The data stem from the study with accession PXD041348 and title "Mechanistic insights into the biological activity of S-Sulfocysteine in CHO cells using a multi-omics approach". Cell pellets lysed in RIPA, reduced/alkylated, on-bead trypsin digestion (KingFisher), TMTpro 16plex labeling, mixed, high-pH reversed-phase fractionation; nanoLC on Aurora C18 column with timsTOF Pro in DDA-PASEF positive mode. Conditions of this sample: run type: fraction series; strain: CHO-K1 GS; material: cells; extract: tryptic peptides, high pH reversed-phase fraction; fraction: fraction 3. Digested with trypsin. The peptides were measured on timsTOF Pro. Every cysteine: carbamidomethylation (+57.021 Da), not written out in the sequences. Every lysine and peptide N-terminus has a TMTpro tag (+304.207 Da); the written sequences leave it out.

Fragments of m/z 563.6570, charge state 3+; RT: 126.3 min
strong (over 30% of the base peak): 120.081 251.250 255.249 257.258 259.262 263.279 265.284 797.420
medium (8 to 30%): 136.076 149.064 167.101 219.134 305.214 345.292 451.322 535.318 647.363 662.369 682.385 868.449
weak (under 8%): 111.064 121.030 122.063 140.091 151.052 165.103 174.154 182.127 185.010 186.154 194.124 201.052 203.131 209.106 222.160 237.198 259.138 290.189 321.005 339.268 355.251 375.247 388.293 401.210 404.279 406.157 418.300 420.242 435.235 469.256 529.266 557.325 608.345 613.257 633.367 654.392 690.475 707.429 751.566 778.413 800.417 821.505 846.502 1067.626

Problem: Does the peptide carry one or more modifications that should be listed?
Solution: No, there is none to report.

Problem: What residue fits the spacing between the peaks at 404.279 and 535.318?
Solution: The spacing comes out at 131.039. That corresponds to methionine (M), residue mass 131.040.

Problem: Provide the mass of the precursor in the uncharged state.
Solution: First m/z − 1.00728, then × 3: 1687.949 Da.

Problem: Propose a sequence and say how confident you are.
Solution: VMFDALEQK (confidence 99%)

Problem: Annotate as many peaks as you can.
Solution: {"immonium F": 120.081, "y2²⁺": 290.189, "tag ion": 305.214, "b1": 404.279, "y1": 451.322, "b2": 535.318, "a3": 654.392, "b3": 682.385, "b4": 797.420, "y4": 821.505, "b5": 868.449}

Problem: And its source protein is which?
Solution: Ubiquitin carboxyl-terminal hydrolase 47 (Usp47, A0A9J7FV92), residues 259 to 267 (other genes whose proteins hold it: 2).

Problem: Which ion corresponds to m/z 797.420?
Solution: Ion b4 is the peak at m/z 797.420: the first 4 residues (VMFD), charge 1+.

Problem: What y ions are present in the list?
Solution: y1, y2 and y4.